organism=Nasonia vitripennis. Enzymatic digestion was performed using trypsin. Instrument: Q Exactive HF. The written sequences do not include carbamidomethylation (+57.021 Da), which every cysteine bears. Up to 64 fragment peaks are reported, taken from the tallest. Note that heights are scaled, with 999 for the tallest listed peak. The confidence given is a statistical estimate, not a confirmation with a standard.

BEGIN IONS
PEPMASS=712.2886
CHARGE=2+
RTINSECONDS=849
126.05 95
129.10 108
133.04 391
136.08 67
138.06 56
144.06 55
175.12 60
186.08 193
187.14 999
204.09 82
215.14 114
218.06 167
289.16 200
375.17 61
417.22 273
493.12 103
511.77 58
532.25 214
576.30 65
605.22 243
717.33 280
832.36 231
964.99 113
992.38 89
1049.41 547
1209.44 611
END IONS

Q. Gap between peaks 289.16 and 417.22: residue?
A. Measured gap 128.06 versus residue mass 128.06: a match to glutamine (Q).

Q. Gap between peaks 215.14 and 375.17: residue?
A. Subtraction gives 160.03, which matches the residue mass of cysteine (C) with carbamidomethylation (160.03).

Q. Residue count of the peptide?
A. Length: 13 residues.

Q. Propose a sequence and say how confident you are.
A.
  TICGCDGQDQGGR | 0.99

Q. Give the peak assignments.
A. {"133.04": "immonium C(cam)", "175.12": "y1", "187.14": "a2", "215.14": "b2", "218.06": "int(CG)", "289.16": "y3", "375.17": "b3", "417.22": "y4", "493.12": "int(CGCD)", "532.25": "y5", "605.22": "y11^2", "717.33": "y7", "832.36": "y8", "992.38": "y9", "1049.41": "y10", "1209.44": "y11"}

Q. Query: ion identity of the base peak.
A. m/z: 187.14 | Ion: a2 | Description: the first 2 residues (TI), charge 1+, minus CO

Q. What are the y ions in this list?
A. y1, y3, y4, y5, y7, y8, y9, y10 and y11.

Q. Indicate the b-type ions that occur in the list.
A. b2 and b3.